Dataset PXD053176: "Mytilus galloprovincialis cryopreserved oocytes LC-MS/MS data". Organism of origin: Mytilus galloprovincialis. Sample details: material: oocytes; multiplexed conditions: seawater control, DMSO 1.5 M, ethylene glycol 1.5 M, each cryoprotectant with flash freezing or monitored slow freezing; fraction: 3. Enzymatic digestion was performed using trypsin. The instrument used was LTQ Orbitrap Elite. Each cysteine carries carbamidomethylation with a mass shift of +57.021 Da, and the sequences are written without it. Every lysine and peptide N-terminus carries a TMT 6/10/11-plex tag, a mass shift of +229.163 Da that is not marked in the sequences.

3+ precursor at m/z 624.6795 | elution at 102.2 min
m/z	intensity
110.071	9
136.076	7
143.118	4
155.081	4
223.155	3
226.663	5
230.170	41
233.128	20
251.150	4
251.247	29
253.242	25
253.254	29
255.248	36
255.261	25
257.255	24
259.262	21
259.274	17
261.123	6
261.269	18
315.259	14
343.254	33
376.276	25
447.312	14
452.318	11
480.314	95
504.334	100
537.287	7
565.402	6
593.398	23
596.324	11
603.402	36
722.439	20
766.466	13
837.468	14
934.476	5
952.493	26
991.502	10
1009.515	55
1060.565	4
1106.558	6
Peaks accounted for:
y1 +K 376.276
y2 +A 447.312
y3 +G 504.334
y4 +V 603.402
y5 +Y 766.466
b1 +I 343.254
b2 +H 480.314
b3 +I 593.398
b4 +E 722.439
b5 +D 837.468
b6 +D 952.493
b7 +G 1009.515
b8 +P 1106.558
b6-H2O 934.476
b7-H2O 991.502
a1 315.259
a2 452.318
a3 565.402
internal GP 155.081
internal HI-CO 223.155
internal PY-CO 233.128
internal HI 251.150
internal PY 261.123
Imm-H 110.071
Imm-Y 136.076
cleaved tag 230.170
Sequences that fit:
#1 IHIEDDGPYVGAK (confident)
Elemental formula: C79[13C]8H136N18[15N]2O25; Error: -1.5 ppm; Matched intensity: 70%; Bonds covered: 12 of 12; From protein: Ig-like domain-containing protein (MGAL_10B063123, A0A8B6C7W9); Residues the ladder does not order: none